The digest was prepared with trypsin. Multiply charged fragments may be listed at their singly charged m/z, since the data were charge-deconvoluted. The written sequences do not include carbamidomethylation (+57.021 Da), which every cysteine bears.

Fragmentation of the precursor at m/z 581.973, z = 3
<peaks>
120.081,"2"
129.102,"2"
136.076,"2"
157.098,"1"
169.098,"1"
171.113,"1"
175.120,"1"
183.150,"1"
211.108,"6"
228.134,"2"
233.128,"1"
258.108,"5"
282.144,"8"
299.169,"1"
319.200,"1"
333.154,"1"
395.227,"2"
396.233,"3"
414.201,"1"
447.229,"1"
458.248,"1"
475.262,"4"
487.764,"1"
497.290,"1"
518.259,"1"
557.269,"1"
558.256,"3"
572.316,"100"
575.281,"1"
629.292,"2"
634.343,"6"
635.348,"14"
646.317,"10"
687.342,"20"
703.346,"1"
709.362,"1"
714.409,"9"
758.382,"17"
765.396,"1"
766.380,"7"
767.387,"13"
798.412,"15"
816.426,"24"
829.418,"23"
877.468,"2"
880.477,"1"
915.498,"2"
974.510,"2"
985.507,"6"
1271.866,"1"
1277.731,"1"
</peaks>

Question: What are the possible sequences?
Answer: QGFLEALGVAADPSVNR 99%

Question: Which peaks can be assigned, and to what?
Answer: 572.32 = y5, 816.43 = b8, 829.42 = y8, 687.34 = y6, 758.38 = y7, 798.41 = b8-H2O, 646.32 = b6, 985.51 = y10, 258.11 = internal-AAD, 475.26 = y4, 558.26 = b5-NH3, 629.29 = b6-NH3, 228.13 = internal-GVA, 915.50 = b9, 129.10 = internal-GV-CO, 120.08 = immonium F, 157.10 = internal-GV, 175.12 = y1, 557.27 = b5-H2O, 333.15 = b3, 171.11 = internal-LG, 575.28 = b5, 299.17 = internal-GVAA